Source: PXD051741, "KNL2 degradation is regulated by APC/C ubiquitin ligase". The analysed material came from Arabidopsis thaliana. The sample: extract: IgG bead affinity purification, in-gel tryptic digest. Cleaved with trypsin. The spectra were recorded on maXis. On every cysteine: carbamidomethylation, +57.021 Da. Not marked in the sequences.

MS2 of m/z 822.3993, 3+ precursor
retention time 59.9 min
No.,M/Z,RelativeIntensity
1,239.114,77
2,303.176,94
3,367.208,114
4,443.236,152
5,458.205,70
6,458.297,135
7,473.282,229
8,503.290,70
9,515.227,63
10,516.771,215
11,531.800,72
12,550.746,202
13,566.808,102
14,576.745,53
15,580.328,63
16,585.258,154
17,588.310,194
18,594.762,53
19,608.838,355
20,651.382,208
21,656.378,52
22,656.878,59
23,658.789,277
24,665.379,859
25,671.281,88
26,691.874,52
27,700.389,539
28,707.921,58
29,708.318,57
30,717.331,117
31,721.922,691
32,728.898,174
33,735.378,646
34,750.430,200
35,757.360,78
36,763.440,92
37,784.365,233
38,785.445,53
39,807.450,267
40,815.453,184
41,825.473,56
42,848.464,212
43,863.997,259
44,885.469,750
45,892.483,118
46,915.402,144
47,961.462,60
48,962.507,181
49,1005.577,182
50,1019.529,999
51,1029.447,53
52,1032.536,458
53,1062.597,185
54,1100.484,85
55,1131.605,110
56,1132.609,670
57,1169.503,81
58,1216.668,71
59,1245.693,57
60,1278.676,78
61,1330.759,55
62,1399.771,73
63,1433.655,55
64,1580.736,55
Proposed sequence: HVSDTMLMNASFVFPDNTPLTK
Probability: 90%
Mods: none
Molecular formula: C109H169N27O34S2
Explained intensity: 29%
Observed mass: 2464.176 Da
Residues the ladder does not order: H1-M6, P15-T18, P19-K22
Fragment annotation: [(443.236, "y8^2+"), (458.205, "b8^2+"), (458.297, "y4"), (515.227, "b9^2+"), (516.771, "y9^2+"), (550.746, "b10^2+"), (585.258, "b11-H2O^2+"), (658.789, "b12-H2O^2+"), (671.281, "b6"), (708.318, "b13-H2O^2+"), (717.331, "b13^2+"), (784.365, "b7"), (885.469, "y8"), (915.402, "b8"), (1029.447, "b9"), (1032.536, "y9"), (1100.484, "b10"), (1131.605, "y10"), (1169.503, "b11-H2O"), (1278.676, "y11"), (1433.655, "b13"), (1580.736, "b14")]